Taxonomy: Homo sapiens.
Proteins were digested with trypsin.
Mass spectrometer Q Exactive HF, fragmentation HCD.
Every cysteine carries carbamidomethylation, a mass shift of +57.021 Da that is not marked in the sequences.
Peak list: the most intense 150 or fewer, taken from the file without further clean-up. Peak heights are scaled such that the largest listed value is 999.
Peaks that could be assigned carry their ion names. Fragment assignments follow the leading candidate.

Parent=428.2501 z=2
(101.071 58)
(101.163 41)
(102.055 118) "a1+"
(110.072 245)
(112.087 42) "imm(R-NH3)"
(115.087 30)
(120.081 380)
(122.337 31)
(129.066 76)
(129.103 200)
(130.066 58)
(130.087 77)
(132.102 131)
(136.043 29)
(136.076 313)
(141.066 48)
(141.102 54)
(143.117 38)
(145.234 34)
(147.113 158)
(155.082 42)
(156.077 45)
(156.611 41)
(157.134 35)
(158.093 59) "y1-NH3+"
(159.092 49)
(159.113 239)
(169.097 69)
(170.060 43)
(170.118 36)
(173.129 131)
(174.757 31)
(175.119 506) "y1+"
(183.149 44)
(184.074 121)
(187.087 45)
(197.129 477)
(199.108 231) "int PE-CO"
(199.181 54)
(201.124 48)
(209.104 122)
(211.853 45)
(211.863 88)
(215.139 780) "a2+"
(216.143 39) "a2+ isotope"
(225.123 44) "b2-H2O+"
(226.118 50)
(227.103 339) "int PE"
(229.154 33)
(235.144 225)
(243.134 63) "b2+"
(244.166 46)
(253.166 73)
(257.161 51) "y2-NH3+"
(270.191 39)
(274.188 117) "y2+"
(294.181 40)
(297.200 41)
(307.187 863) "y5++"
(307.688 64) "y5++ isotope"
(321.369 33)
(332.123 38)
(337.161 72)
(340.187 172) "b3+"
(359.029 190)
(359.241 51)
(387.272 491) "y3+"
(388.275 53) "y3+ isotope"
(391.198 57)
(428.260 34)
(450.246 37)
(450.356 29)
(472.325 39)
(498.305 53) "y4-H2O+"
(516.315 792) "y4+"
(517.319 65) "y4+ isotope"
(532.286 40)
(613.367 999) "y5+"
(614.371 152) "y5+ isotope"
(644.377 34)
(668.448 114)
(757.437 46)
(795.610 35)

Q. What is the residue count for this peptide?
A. The peptide is 7 residues long.

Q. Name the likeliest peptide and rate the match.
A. ELPELVR
Confidence: 0.98

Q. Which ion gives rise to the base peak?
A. That peak, m/z 613.367, is y5+: the last 5 residues (PELVR), charge 1+.

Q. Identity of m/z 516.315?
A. Assignment for m/z 516.315: y4+, i.e. the last 4 residues (ELVR), charge 1+.

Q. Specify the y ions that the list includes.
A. y1, y2, y3, y4 and y5.

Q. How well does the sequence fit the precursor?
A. The m/z calculates to 428.2504, so the error is -0.6 ppm.